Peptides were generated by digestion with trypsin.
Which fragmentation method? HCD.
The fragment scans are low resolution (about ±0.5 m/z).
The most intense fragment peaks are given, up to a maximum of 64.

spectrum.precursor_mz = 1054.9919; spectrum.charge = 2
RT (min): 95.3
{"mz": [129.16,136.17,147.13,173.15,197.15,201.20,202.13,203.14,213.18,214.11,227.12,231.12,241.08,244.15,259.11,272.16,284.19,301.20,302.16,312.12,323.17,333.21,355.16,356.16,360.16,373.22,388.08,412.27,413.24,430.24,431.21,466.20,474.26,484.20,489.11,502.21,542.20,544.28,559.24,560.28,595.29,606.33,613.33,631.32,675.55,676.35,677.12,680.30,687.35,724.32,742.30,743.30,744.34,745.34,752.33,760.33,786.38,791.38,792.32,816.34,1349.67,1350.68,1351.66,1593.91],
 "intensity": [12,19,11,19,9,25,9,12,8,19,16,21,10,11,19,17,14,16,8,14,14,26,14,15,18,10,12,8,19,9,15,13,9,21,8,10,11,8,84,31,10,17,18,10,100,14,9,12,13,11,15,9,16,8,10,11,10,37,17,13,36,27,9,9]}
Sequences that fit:
- SLATEEEPPQGPEGQPEWK (secure)
PTMs: none | Elemental formula: C92H137N23O34 | Calculated mass: 2107.9698 Da | Explained intensity: 52% | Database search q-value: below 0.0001 | Residues the ladder does not order: S1-L2, P8-E13, P16-E17
Matched peaks: y1-18 at 129.16; y1 at 147.13; a2 at 173.15; b2 at 201.20; a3 at 244.15; b3 at 272.16; y2 at 333.21; b4-18 at 355.16; b4 at 373.22; a5 at 474.26; b5-18 at 484.20; b5 at 502.21; y4 at 559.24; y4 13C at 560.28; b6-18 at 613.33; b6 at 631.32; y12^2 at 675.55; y5 at 687.35; b7-18 at 742.30; b7-18 13C at 743.30; y6 at 744.34; y6 13C at 745.34; b7 at 760.33; y12 at 1349.67; y12 13C at 1350.68